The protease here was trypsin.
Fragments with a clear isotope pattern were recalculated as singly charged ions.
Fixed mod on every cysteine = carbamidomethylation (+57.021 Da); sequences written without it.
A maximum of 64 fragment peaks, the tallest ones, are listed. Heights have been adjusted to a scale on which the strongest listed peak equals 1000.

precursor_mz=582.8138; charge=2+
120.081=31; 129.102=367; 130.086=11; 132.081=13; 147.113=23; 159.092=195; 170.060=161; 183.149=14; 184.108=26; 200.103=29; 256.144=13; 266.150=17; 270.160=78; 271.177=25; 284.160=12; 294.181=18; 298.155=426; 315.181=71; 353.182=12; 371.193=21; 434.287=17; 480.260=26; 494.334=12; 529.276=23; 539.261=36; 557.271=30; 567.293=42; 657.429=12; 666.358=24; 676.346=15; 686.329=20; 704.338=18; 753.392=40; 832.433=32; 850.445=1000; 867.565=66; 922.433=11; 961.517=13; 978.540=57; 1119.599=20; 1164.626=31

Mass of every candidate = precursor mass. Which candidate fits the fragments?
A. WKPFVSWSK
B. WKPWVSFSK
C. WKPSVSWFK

C, sequence WKPSVSWFK. For the b and y ions, the match counts are 5 for A, 6 for B and 9 for C.

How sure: 99%
Ions assigned: 120.08 is imm(F); 129.10 is y1-H2O; 130.09 is y1-NH3; 147.11 is y1; 159.09 is imm(W); 266.15 is internal-PSV-H2O; 284.16 is internal-PSV; 294.18 is y2; 298.16 is b2-NH3; 315.18 is b2; 371.19 is internal-PSVS; 480.26 is y3; 557.27 is internal-PSVSW; 567.29 is y4; 666.36 is y5; 704.34 is internal-PSVSWF; 753.39 is y6; 832.43 is y7-H2O; 850.45 is y7; 961.52 is y8-NH3; 978.54 is y8; 1164.63 is prec